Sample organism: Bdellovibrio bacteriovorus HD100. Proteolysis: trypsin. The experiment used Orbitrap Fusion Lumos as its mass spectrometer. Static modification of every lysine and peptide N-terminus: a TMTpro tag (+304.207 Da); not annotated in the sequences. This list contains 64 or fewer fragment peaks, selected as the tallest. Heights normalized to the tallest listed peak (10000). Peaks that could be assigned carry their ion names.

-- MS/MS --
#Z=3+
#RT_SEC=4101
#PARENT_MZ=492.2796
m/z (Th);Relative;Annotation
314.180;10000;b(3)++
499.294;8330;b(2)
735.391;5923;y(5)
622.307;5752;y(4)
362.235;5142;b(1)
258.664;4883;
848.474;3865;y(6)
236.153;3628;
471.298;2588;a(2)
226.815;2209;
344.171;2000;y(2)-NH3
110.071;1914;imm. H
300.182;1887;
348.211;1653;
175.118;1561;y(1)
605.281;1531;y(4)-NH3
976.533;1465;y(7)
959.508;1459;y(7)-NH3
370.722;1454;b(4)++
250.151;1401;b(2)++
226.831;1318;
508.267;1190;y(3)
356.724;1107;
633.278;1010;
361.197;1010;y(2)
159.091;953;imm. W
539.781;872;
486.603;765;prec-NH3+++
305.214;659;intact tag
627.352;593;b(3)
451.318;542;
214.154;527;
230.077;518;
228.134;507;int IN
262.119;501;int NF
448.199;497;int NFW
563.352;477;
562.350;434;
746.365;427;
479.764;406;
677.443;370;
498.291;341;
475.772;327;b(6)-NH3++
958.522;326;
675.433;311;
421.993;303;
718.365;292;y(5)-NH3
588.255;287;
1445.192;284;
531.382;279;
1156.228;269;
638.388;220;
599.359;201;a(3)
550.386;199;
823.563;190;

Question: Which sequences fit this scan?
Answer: GHQLINFWR
Assignment confidence: 99%

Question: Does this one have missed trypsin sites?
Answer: Count: 0.